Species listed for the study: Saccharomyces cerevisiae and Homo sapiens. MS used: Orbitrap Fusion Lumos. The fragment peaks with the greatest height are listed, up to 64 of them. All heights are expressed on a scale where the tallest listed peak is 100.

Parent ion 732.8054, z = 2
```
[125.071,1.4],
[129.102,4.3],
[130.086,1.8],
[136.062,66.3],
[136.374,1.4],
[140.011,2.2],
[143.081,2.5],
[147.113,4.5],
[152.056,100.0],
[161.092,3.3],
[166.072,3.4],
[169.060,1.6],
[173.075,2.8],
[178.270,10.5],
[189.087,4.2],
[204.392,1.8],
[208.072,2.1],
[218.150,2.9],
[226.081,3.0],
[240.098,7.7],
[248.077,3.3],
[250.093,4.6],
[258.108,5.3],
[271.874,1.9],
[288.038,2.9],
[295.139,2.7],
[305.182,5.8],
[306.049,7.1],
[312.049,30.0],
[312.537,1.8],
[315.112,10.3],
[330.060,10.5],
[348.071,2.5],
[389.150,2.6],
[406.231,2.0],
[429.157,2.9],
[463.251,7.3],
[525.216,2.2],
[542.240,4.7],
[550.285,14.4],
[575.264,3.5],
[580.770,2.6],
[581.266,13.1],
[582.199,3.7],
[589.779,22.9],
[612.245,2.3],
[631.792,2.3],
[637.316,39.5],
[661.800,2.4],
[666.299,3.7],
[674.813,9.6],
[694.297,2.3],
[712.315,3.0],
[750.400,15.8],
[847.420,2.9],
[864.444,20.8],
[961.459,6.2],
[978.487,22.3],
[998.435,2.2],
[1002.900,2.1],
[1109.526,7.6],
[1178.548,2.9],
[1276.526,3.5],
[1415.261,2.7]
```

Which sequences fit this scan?
- STS(+79.97)MNNLSSGTSAK - 0.99

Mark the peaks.
129.10 y1-H2O+; 130.09 y1-NH3+; 147.11 y1+; 161.09 a2+; 189.09 b2+; 218.15 y2+; 258.11 b3-H3PO4+; 305.18 y3+; 389.15 b4-H3PO4+; 406.23 y4+; 463.25 y5+; 550.29 y6+; 589.78 y12-H3PO4++; 637.32 y7+; 750.40 y8+; 847.42 y9-NH3+; 864.44 y9+; 961.46 y10-NH3+; 978.49 y10+; 1109.53 y11+; 1178.55 y12-H3PO4+; 1276.53 y12+

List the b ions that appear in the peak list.
b2.